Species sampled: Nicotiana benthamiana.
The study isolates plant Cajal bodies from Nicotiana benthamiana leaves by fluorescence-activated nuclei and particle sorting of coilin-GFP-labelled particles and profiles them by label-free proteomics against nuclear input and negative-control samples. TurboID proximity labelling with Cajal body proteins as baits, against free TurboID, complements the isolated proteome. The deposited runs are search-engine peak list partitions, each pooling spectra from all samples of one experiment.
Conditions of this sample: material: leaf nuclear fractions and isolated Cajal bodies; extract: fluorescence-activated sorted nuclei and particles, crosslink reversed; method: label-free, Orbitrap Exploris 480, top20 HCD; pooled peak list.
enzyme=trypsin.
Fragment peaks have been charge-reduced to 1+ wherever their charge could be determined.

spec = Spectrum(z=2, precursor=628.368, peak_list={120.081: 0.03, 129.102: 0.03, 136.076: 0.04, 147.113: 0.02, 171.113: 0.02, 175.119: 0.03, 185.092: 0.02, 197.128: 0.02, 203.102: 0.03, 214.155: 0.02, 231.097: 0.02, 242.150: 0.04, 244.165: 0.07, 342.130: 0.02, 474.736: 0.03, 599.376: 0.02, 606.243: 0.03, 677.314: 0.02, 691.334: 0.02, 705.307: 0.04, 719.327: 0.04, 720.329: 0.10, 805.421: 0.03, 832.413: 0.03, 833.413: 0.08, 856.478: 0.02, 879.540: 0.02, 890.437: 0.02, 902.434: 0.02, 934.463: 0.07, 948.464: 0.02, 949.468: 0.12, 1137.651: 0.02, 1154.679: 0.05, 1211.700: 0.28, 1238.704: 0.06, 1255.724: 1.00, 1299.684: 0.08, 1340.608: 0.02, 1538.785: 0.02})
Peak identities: y1 +R (175.119) | y9 (1154.679) | b8 (879.540) | y6-NH3 (856.478) | y9-NH3 (1137.651) | a2 (171.113) | parent (1255.724)
Match: TPLANLIRW(ox)R
How sure: 0.40
Other candidates: none of these 0.60
Precursor neutral mass: 1254.721 Da